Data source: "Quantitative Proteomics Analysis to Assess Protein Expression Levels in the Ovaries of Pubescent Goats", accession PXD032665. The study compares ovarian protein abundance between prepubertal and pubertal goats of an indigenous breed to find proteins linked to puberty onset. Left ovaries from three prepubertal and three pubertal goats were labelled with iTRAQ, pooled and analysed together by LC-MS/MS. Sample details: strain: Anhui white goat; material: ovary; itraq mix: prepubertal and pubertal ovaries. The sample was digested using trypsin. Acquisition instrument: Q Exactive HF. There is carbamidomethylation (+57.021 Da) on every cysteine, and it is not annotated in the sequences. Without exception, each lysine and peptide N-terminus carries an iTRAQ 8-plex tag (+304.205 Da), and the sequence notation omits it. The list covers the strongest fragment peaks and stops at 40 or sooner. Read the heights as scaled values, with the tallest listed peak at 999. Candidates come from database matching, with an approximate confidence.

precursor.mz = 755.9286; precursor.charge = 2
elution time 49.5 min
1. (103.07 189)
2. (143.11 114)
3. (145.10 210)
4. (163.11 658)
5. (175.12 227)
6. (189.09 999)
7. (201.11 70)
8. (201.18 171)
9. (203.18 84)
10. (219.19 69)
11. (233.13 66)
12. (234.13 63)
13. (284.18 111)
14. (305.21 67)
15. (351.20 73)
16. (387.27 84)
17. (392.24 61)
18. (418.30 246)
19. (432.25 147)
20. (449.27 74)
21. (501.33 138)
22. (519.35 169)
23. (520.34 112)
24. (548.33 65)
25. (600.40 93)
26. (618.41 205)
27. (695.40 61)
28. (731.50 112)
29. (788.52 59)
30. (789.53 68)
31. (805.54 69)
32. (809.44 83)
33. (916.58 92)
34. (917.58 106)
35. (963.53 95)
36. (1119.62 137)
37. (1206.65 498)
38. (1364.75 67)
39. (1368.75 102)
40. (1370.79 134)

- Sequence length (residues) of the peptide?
  Residue count: 11.

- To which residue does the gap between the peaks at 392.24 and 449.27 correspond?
  Peak-to-peak difference 57.03; matches glycine (G), residue mass 57.02.

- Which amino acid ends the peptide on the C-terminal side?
  Arginine, i.e. R.

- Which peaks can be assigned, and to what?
  y1 +R: 175.12
y3 +LV: 387.27
y8: 963.53
y10 +GV: 1119.62
b1 +S: 392.24
b2 +G: 449.27
b3 +V: 548.33
b4 +F: 695.40
b5 +N: 809.44
a3: 520.34
intact tag: 305.21

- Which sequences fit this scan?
  SGVFNVSELVR (confident, 99%)

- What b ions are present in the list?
  b1, b2, b3, b4 and b5.

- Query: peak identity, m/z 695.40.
  m/z 695.40 is labelled b4, which refers to the first 4 residues (SGVF), charge 1+.